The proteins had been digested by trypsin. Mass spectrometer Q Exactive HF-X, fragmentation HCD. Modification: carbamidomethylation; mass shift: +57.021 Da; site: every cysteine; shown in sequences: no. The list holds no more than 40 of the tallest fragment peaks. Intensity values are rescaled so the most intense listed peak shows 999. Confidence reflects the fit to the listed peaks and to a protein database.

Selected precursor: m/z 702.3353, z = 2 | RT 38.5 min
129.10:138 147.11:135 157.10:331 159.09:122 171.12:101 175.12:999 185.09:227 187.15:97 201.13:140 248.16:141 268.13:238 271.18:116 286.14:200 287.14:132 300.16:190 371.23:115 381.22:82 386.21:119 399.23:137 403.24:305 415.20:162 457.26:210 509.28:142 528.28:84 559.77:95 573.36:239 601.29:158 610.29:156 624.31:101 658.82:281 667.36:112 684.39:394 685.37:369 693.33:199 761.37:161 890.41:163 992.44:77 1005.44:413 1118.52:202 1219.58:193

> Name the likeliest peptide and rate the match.
1) SPTIDEHDFNTK (0.99)

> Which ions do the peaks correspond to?
129.10 y1-H2O, 147.11 y1, 157.10 a2, 185.09 b2, 248.16 y2, 268.13 b3-H2O, 286.14 b3, 371.23 a4, 399.23 b4, 509.28 y4, 559.77 y9++, 601.29 y10-H2O++, 610.29 y10++, 624.31 y5, 658.82 y11++, 693.33 p-H2O++, 761.37 y6, 890.41 y7, 1005.44 y8, 1118.52 y9, 1219.58 y10

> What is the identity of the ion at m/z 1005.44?
Ion: y8. m/z: 1005.44. Corresponds to the last 8 residues (DEHDFNTK), charge 1+.

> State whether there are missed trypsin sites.
No.

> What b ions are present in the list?
b2, b3 and b4.